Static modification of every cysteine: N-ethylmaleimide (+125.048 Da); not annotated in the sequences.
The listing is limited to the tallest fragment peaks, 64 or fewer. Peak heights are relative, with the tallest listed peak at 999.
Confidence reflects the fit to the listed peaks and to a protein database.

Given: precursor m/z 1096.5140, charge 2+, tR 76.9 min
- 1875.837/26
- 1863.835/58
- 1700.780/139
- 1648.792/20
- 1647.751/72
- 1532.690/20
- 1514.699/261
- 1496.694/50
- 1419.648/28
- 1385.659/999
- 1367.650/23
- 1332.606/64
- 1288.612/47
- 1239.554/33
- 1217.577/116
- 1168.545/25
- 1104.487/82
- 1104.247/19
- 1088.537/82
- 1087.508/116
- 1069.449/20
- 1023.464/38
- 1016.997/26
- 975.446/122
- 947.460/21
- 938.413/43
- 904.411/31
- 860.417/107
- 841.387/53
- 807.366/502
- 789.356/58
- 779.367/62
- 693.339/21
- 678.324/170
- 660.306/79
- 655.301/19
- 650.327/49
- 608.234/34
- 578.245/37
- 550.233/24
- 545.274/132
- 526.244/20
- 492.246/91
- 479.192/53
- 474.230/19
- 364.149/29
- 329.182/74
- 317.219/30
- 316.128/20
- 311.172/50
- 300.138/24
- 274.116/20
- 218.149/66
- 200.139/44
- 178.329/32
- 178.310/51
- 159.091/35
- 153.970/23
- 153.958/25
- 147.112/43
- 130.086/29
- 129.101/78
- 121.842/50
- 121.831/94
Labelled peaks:
m/z 129.10: y1-H2O
m/z 130.09: y1-NH3
m/z 147.11: y1
m/z 159.09: immonium W
m/z 200.14: b2
m/z 218.15: y2
m/z 311.17: b3-H2O
m/z 316.13: internal WE
m/z 317.22: y3
m/z 329.18: b3
m/z 364.15: internal AEY
m/z 474.23: b4-H2O
m/z 479.19: internal EYW
m/z 492.25: b4
m/z 545.27: y4
m/z 608.23: internal EYWE
m/z 650.33: a5
m/z 660.31: y5
m/z 678.32: b5
m/z 693.34: y12^2
m/z 779.37: a6
m/z 789.36: b6-H2O
m/z 807.37: b6
m/z 860.42: y7
m/z 904.41: b7
m/z 938.41: b15^2
m/z 947.46: a8
m/z 975.45: b8
m/z 1023.46: b17^2
m/z 1087.51: prec-H2O^2
m/z 1088.54: b9
m/z 1104.49: y9
m/z 1217.58: b10
m/z 1288.61: y11
m/z 1332.61: b11
m/z 1367.65: y12-H2O
m/z 1385.66: y12
m/z 1419.65: b12
m/z 1496.69: y13-H2O
m/z 1514.70: y13
m/z 1647.75: b14
m/z 1700.78: y14
m/z 1863.84: y15
m/z 1875.84: b15
Suggested sequence: KAEYWEPALEDSLDCVAK
Probability correct: 99%
Alternatives: -
Theoretical neutral mass: 2191.0143 Da; Error: -0.4 ppm; Explained intensity: 87%

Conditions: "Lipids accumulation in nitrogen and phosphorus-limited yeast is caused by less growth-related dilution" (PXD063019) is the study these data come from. The study's record names Yarrowia lipolytica and Rhodotorula toruloides. Cryomilled cells lysed in SDS, reduced, NEM-alkylated, methanol-chloroform precipitated, UPS2 spiked, LysC/trypsin digested, medium-pH reverse-phase fractionated into 24 fractions; label-free DDA on nLC-1200 with Orbitrap Fusion Lumos, 90-min gradient. Sample details: strain: IFO0880; material: cells; method: label-free data-dependent acquisition, Orbitrap Fusion Lumos. enzyme=trypsin. Fragmentation type: HCD.